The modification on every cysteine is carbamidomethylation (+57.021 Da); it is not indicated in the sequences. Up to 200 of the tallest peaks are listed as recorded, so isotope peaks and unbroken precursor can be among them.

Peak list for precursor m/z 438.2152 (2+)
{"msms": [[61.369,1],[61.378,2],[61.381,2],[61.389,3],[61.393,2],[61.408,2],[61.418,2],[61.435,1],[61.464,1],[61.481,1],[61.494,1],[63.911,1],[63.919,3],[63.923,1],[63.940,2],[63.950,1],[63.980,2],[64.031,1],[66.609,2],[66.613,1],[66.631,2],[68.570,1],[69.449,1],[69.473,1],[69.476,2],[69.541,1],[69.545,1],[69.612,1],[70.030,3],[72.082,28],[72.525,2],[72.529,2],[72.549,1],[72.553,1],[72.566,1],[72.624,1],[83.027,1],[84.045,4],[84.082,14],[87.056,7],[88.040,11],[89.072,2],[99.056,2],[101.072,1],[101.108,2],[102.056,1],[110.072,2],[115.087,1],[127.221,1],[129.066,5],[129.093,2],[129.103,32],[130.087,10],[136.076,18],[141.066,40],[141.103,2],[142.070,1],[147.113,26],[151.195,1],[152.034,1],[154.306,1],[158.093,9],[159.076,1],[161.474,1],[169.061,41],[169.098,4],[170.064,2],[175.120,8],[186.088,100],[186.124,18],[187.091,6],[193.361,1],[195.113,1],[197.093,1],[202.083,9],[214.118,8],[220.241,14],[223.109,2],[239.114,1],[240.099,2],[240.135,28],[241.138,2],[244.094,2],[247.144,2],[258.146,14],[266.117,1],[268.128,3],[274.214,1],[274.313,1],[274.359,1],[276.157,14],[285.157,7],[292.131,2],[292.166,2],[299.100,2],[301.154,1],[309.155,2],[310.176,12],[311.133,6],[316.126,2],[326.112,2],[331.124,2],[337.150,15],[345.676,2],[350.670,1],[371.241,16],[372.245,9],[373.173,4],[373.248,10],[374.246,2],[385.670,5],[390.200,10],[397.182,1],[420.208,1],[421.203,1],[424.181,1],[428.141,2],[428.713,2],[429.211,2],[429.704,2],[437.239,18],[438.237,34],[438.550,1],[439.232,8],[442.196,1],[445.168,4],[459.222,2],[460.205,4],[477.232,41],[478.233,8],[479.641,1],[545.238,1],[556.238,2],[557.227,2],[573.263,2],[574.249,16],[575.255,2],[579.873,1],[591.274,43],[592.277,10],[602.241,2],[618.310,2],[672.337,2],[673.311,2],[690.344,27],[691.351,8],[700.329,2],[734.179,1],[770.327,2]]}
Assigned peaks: 147.113 is y1 +K | 276.157 is y2 +E | 390.200 is y3 +N | 477.232 is y4 +S | 591.274 is y5 +N | 690.344 is y6 +V | 345.676 is y6^2 | 186.088 is b2 +AN | 285.157 is b3 +V | 129.103 is y1-H2O | 130.087 is y1-NH3 | 258.146 is y2-H2O | 373.173 is y3-NH3 | 459.222 is y4-H2O | 460.205 is y4-NH3 | 573.263 is y5-H2O | 574.249 is y5-NH3 | 672.337 is y6-H2O | 673.311 is y6-NH3 | 169.061 is b2-NH3 | 268.128 is b3-NH3 | 158.093 is a2 | 429.704 is prec-NH3^2 | 186.124 is int. NV-CO | 202.083 is int. NS | 214.118 is int. NV | 244.094 is int. NE | 301.154 is int. VNS | 316.126 is int. NSN | 331.124 is int. SNE | 445.168 is int. NSNE | 72.082 is imm V | 84.045 is imm E-H2O | 84.082 is imm K-NH3 | 87.056 is imm N | 101.108 is imm K | 102.056 is imm E | 170.064 is b2-NH3 M+1 | 187.091 is b2 M+1 | 478.233 is y4 M+1 | 575.255 is y5-NH3 M+1 | 592.277 is y5 M+1 | 691.351 is y6 M+1
Likeliest peptide: ANVNSNEK
Confidence: 0.99
Chemical formula: C34H58N12O15 | Precursor mass error: +1.6 ppm | Share of listed intensity explained: 58% | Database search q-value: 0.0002 | Source protein: Ryanodine receptor (RyR, Q24498) | Organism: Drosophila melanogaster | Measured neutral mass: 874.416 Da

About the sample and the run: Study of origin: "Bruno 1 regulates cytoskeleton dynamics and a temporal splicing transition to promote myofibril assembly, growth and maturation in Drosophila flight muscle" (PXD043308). The biological material was derived from Drosophila melanogaster. Sample details: material: flight muscle. Digestion of the proteins employed trypsin. The mass spectrometer used was Q Exactive HF, with HCD as the fragmentation method.